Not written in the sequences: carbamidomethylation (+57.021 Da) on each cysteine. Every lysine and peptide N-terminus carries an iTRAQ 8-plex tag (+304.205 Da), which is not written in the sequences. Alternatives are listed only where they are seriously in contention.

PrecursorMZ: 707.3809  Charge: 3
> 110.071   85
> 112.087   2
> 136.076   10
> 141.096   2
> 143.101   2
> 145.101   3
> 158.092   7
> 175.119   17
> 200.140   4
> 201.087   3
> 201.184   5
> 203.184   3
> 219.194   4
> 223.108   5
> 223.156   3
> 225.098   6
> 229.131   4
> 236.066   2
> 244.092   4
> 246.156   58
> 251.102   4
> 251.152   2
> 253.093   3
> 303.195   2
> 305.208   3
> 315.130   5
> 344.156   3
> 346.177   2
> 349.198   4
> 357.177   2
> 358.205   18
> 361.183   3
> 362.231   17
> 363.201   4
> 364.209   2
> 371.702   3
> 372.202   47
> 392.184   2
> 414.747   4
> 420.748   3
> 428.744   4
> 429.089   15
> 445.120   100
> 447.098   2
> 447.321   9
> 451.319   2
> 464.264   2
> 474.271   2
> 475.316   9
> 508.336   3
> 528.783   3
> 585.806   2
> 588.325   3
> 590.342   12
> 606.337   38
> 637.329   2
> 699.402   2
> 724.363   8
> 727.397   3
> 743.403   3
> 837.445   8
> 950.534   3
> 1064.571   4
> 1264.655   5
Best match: GLDH[Oxidation]IAENILSYLDAR
Chance of being right: 70%
Next best: none close
Observed mass: 2119.121 Da
Matched peaks: 110.071 is Imm-H; 112.087 is Imm-R-NH3; 136.076 is Imm-Y; 158.092 is y1-NH3; 175.119 is y1; 201.087 is AE internal; 223.108 is SY-CO internal; 229.131 is y2-NH3; 244.092 is EN internal; 246.156 is y2; 251.102 is SY internal; 305.208 is intact tag; 315.130 is AEN internal; 344.156 is y3-NH3; 357.177 is ENI internal; 361.183 is y3; 362.231 is b1; 363.201 is b4-H2O^2+; 372.202 is b4^2+; 392.184 is YLD internal; 428.744 is b5^2+; 447.321 is a2; 464.264 is b6^2+; 474.271 is y4; 475.316 is b2; 528.783 is b7^2+; 585.806 is b8^2+; 590.342 is b3; 637.329 is y5; 724.363 is y6; 743.403 is b4; 837.445 is y7; 950.534 is y8; 1064.571 is y9; 1264.655 is y11

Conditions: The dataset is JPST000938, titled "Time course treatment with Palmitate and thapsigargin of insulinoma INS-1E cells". Sample species: Rattus rattus. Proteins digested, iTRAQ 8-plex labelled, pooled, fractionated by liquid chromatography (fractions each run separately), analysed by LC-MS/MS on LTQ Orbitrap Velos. The enzyme used for digestion was trypsin. Fragmentation: HCD; instrument: LTQ Orbitrap Velos.